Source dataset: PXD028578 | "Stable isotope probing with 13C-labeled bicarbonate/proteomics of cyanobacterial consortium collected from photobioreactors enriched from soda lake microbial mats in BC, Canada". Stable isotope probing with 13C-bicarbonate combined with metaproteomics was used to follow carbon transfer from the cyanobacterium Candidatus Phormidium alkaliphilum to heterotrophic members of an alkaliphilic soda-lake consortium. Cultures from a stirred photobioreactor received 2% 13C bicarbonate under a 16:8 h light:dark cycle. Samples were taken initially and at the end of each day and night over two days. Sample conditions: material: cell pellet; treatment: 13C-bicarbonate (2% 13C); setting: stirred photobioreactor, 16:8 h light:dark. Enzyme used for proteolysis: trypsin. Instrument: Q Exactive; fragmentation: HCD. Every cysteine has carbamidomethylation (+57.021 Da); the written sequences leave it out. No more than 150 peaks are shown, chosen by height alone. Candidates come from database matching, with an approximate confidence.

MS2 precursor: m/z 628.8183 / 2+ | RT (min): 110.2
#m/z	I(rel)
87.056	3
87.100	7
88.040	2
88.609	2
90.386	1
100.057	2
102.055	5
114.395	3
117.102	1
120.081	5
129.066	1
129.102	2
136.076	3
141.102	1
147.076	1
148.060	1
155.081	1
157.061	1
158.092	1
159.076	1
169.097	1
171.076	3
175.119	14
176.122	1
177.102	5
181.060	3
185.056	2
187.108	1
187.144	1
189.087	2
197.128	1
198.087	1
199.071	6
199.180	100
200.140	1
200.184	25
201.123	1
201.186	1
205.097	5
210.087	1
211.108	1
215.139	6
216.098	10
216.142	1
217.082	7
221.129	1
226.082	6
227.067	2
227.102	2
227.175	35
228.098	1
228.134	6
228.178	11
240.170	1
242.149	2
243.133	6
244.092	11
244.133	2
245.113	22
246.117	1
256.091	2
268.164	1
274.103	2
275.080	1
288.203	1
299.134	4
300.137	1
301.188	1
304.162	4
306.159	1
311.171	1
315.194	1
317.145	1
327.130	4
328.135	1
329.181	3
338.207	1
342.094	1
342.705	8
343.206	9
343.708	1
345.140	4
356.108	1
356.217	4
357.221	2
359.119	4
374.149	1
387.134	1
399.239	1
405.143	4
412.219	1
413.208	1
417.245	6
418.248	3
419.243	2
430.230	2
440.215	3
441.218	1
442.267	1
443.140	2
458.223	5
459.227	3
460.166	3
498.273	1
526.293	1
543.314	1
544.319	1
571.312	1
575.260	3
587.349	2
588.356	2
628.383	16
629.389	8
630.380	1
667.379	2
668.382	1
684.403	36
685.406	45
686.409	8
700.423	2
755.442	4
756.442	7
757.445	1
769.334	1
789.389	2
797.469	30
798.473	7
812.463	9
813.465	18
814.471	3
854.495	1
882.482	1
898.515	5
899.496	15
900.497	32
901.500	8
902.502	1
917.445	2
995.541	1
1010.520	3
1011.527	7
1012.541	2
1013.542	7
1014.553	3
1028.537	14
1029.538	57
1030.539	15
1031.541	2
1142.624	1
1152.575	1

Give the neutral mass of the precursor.
By the relation M = (m/z − 1.00728) × 2, M is 1255.622 Da.

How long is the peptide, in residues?
The peptide is 11 residues long.

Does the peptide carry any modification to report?
No.

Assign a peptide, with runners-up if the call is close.
NEDTPAPIIMR
Match confidence: 0.99
Competing matches: none

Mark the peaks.
a1 87.056, imm(D) 88.040, imm(E) 102.055, y1-NH3 158.092, y1 175.119, y1 iso1 176.122, a2 216.098, b2-H2O 226.082, b2-NH3 227.067, b2 244.092, y2 306.159, y5 2+ 315.194, b3-NH3 342.094, b3 359.119, y7 2+ 399.239, y3 419.243, b4-NH3 443.140, b4 460.166, y9-H2O 2+ 498.273, y6 700.423, y7 797.469, y7 iso1 798.473, y8 898.515, y9-H2O 995.541, y9 1013.542, y9 iso1 1014.553
Probably mixed in: LIESGAPGIIER/2 at m/z 627.86, with b2 227.175, y2 304.162, b3 356.217, y3 417.245, y5 587.349, y6 684.403, y7 755.442, y8 812.463, y9 899.496, y10 1028.537